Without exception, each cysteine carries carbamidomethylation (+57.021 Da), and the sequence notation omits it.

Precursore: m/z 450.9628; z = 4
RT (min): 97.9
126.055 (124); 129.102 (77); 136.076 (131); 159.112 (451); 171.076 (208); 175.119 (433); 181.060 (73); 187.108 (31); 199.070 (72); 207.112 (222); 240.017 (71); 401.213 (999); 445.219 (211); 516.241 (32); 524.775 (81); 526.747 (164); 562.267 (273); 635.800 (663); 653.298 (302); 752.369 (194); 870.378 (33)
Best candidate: ESGASVFAYHVHDPER - high; or TDGASVFAYHVHDPER - very low
More than one sequence is compatible with the scan.
Modified residues: none | Calculated monoisotopic mass: 1799.8227 Da | Precursor mass error: -0.3 ppm | Bond coverage: 9 of 15 | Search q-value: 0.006 | Taxon: Pseudomonas putida | Order not fixed by the main ion series: E1-V6, P14-E15
Fragment ions for the first candidate:
y1: 175.119
y3: 401.213
y4: 516.241
y5: 653.298
y6: 752.369
y7 2+: 445.219
y8 2+: 526.747
y9 2+: 562.267
y10 2+: 635.800
b2-H2O: 199.070
SV-CO internal: 159.112
SV internal: 187.108
immonium Y: 136.076

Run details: Sample organism: Pseudomonas putida KT2440. Experimental condition: strain: PaW85 (KT2440 isogenic); material: whole cells; genotype: rluA deletion; medium: M9 glucose + casamino acids; time: mid-log phase. Proteins were subjected to digestion with trypsin. Data were collected on LTQ Orbitrap XL.